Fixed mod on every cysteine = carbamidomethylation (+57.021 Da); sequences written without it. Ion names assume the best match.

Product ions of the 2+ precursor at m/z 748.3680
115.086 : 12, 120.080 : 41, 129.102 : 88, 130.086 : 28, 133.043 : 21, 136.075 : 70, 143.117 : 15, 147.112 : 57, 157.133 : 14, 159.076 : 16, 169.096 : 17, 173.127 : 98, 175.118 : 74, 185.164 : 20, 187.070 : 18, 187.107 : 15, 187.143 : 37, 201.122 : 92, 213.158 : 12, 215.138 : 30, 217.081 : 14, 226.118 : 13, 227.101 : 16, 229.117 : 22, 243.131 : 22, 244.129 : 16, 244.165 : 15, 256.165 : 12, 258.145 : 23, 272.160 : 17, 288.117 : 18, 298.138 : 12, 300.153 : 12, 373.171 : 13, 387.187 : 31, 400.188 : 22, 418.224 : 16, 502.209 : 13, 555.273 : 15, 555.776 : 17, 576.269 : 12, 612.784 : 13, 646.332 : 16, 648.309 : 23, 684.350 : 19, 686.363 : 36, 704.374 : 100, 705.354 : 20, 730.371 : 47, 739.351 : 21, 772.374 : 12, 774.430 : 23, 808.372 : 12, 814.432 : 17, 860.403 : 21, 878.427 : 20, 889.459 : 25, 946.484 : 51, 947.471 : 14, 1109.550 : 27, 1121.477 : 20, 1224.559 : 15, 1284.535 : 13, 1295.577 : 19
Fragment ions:
- y1-H2O+, 129.102
- y1-NH3+, 130.086
- Y immonium, 136.075
- y1+, 147.112
- a2+, 173.127
- b2+, 201.122
- a3+, 244.165
- y2-H2O+, 258.145
- b3+, 272.160
- internal-LAD, 300.153
- b4+, 387.187
- y4+, 418.224
- y10++, 555.273
- y10++ isotope, 555.776
- y11++, 612.784
- y6+, 646.332
- y12++, 648.309
- precursor-H2O++, 739.351
- y7+, 774.430
- y8+, 889.459
- y9+, 946.484
- y10+, 1109.550
- y11+, 1224.559
- y12+, 1295.577
Best candidate: SLADYGDKLDAAEK (firm)
Molecular formula: C64H102N16O25 | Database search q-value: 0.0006 | Measured neutral mass: 1494.721 Da

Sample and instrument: The proteins underwent trypsin digestion. How were the spectra acquired? On Q Exactive Plus, using HCD.